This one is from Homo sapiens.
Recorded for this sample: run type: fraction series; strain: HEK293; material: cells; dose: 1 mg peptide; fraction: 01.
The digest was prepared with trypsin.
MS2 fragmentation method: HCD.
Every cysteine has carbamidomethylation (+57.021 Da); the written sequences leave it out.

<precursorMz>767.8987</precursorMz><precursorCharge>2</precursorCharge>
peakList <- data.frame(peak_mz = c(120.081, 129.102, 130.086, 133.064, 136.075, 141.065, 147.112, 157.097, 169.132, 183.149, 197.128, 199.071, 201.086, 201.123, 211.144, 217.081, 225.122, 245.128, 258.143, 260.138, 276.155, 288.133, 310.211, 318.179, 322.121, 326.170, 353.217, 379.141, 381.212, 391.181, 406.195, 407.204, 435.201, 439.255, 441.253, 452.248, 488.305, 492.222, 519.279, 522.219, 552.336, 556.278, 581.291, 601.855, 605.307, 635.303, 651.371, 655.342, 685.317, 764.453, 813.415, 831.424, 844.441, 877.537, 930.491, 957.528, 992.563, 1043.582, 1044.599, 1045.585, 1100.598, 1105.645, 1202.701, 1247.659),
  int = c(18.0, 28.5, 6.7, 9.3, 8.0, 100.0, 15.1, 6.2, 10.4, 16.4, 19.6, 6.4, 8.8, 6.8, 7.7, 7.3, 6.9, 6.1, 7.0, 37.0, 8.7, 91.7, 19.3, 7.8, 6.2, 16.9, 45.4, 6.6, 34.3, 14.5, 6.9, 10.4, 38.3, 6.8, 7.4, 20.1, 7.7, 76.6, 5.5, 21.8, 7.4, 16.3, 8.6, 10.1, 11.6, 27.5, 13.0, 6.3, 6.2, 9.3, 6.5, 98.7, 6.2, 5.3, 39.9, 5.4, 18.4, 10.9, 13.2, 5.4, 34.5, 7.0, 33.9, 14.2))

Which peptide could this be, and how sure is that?
(carb)-PFFGIVPVLMDEK
Assignment confidence: 99%

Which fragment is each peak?
141.065: b1; 831.424: y7; 288.133: b2; 492.222: b4; 930.491: y8; 435.201: b3; 260.138: a2; 1100.598: y10; 129.102: y1-H2O; 635.303: y5; 522.219: y4; 197.128: int VP; 310.211: int IVP; 120.081: F immonium; 556.278: int PVLMD; 147.112: y1; 391.181: y3; 1247.659: y11; 605.307: b5; 1043.582: y9; 407.204: a3; 169.132: int VP-CO; 276.155: y2; 318.179: int FGI; 441.253: int PVLM; 258.143: y2-H2O; 130.086: y1-NH3; 813.415: y7-H2O; 685.317: int PVLMDE; 245.128: int LM

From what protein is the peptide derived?
Acetyl-coenzyme A synthetase 2-like, mitochondrial (ACSS1, Q9NUB1), residues 472 to 484.

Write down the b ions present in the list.
b1, b2, b3, b4 and b5.

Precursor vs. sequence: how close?
Against the calculated m/z of 767.9023, the error is -4.7 ppm.

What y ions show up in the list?
y1, y2, y3, y4, y5, y7, y8, y9, y10 and y11.